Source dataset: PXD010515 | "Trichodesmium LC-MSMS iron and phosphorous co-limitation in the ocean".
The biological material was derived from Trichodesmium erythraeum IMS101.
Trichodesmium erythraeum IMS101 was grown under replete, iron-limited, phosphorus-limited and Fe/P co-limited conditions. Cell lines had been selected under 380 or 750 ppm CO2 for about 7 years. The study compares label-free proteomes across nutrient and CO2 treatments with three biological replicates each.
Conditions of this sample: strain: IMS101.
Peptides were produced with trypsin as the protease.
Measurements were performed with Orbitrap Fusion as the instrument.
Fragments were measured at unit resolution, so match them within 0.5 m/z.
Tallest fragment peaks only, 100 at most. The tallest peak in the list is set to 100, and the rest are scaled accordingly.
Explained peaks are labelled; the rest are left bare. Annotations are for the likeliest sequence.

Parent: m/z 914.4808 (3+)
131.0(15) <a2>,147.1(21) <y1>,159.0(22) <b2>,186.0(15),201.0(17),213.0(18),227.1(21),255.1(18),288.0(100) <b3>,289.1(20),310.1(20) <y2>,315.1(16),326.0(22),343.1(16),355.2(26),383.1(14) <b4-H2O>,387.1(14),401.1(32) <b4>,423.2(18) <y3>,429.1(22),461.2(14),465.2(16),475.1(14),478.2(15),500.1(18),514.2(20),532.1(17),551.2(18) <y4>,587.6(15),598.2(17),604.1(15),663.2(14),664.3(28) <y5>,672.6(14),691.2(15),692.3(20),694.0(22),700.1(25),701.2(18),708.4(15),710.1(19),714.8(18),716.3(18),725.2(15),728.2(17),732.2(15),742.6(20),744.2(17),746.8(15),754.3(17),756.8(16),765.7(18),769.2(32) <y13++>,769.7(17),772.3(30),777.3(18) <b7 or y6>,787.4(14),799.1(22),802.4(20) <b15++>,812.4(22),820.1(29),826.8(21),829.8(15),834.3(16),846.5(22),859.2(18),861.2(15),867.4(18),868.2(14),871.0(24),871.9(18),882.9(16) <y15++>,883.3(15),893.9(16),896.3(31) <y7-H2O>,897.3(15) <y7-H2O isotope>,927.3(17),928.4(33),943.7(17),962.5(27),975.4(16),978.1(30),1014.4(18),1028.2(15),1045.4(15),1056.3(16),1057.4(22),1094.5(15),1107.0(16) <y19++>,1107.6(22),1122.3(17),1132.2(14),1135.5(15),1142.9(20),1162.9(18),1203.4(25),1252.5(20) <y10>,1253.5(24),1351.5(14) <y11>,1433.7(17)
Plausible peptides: {"TGELQTFSLLNADVNSHHILQLYK": "almost certain"}
Modified residues: none; Elemental formula: C123H193N33O38; Theoretical neutral mass: 2740.4184 Da; Mass error: +0.8 ppm; Bonds covered: 14 of 23; Protein's organism: Trichodesmium erythraeum; Order not fixed by the main ion series: T1-G2, T6-L9, L10-N11, A12-D13, S16-I19